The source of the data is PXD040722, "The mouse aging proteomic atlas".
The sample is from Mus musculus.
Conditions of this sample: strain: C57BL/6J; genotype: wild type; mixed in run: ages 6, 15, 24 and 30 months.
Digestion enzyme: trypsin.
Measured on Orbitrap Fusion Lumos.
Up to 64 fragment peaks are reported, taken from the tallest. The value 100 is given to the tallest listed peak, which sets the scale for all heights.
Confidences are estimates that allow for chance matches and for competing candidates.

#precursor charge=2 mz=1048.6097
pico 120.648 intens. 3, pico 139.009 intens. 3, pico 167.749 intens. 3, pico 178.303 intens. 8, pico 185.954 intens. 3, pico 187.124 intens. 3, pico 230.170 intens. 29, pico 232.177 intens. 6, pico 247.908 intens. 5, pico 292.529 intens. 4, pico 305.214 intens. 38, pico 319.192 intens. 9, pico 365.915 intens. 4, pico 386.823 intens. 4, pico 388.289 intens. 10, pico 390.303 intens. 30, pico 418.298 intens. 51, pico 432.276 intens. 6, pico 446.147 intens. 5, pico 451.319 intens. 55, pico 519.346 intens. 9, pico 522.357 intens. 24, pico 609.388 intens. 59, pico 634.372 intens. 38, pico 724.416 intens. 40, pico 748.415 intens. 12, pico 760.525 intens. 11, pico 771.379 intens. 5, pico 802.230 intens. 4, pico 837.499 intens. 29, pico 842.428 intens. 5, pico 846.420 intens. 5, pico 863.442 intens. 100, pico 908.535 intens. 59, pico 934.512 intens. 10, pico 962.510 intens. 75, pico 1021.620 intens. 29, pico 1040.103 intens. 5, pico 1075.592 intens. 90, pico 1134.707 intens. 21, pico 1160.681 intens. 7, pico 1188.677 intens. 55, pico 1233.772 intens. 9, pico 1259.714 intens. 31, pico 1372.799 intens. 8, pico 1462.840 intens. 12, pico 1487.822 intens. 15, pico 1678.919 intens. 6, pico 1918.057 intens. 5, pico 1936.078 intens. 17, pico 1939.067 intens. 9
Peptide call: (tmtpro)-ITDNDVLIAIDSAK(tmtpro) (very strong, 99%)
Theoretical neutral mass: 2095.2022 Da
Explained intensity: 85%
Bonds covered: 13 of 13
Protein: Apolipoprotein B-100 (Apob, E9Q414)
Residues: 2150-2163
Neutral mass: 2095.205 Da
Fragment assignments:
305.214: tag ion
390.303: a1
418.298: b1
451.319: y1
519.346: b2
522.357: y2
609.388: y3
634.372: b3
724.416: y4
748.415: b4
837.499: y5
846.420: b5-NH3
863.442: b5
908.535: y6
934.512: a6
962.510: b6
1021.620: y7
1040.103: parent-NH3^2+
1075.592: b7
1134.707: y8
1160.681: a8
1188.677: b8
1233.772: y9
1259.714: b9
1372.799: b10
1462.840: y11
1487.822: b11
1678.919: y13